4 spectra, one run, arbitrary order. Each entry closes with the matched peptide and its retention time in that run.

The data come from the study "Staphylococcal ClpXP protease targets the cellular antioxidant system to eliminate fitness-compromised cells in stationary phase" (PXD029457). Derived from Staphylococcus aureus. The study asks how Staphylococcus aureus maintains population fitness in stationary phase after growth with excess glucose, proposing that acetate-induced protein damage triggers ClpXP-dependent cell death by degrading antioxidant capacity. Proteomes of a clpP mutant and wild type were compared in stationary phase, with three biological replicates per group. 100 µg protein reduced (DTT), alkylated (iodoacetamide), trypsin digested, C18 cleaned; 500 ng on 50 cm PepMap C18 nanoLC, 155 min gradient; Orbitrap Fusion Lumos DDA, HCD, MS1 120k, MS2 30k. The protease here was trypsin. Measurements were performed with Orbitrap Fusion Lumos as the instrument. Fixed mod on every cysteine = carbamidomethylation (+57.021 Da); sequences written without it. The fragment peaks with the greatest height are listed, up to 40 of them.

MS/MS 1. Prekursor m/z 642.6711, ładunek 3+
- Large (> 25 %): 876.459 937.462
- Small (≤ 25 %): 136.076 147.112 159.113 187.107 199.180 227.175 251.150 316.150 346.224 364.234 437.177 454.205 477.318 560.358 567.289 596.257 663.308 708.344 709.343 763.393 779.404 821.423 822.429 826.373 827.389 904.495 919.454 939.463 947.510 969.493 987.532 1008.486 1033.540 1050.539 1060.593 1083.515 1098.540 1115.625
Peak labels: {"y1": 147.112, "y7": 779.404, "y8": 876.459, "b2": 251.150, "b3": 364.234, "b4": 477.318, "b7": 822.429, "b8": 937.462, "b9": 1050.539, "b3-H2O": 346.224, "b5-H2O": 560.358, "b8-H2O": 919.454, "b13-NH3²⁺": 708.344, "int LL-CO": 199.180, "int LL": 227.175, "int PGNNA": 454.205, "int PGNNAI": 567.289, "imm(Y)": 136.076}
Leading candidate: HLLLTEDDIPGNNAIYK - high, 99%
Eluted at 66.2 min

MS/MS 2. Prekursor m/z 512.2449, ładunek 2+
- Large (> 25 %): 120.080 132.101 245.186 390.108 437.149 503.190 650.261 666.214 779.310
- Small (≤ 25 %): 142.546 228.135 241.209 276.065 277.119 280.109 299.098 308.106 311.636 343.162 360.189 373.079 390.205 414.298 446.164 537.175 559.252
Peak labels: {"y1": 132.101, "y2": 245.186, "b2": 228.135, "b3": 343.162, "b4": 503.190, "b5": 650.261, "b6": 779.310, "int DC": 276.065, "int FE": 277.119, "int CF": 308.106, "int NDC": 390.108, "int FEL": 390.205, "int CFE": 437.149, "int NDCF": 537.175, "imm(F)": 120.080}
Leading candidate: INDCFELL - high, 99%
Eluted at 113.9 min

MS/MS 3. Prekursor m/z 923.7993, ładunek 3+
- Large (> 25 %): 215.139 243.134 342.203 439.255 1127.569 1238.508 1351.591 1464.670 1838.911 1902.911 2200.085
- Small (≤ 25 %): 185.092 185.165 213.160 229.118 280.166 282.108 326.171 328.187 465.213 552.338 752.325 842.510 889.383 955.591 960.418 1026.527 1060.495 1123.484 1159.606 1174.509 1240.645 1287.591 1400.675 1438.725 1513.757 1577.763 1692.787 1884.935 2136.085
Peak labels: {"y4": 465.213, "y7": 752.325, "y8": 889.383, "y9": 960.418, "y10": 1123.484, "y11": 1238.508, "y12": 1351.591, "y13": 1464.670, "y14": 1577.763, "y15": 1692.787, "y17": 1902.911, "y20": 2200.085, "b2": 243.134, "b3": 342.203, "y5-NH3²⁺": 282.108, "y11-CH4SO": 1174.509, "y12-CH4SO": 1287.591, "y13-CH4SO": 1400.675, "y14-CH4SO": 1513.757, "y20-CH4SO": 2136.085, "a2": 215.139, "int PS": 185.092, "int VL-CO": 185.165, "int VL": 213.160, "int EV": 229.118, "int LDP": 326.171, "int VLD": 328.187, "int LPID": 439.255, "int PIDLI": 552.338}
Leading candidate: LEVLDPSLPIDLIIDYAHTADGM[Oxidation]NK - fairly high, 90%
Eluted at 131.9 min

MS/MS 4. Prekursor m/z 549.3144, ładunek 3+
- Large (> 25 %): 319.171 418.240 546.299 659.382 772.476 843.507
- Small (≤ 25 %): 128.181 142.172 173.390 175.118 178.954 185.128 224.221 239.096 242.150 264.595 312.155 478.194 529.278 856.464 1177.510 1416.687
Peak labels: {"y1": 175.118, "y3": 319.171, "y4": 418.240, "y5": 546.299, "y6": 659.382, "y7": 772.476, "y8": 843.507, "b4": 478.194, "y5-NH3": 529.278, "b8-H2O": 856.464, "int LA": 185.128, "int LQ": 242.150}
Leading candidate: EFNSLVLAILQVSGR - high, 99%
Eluted at 129.0 min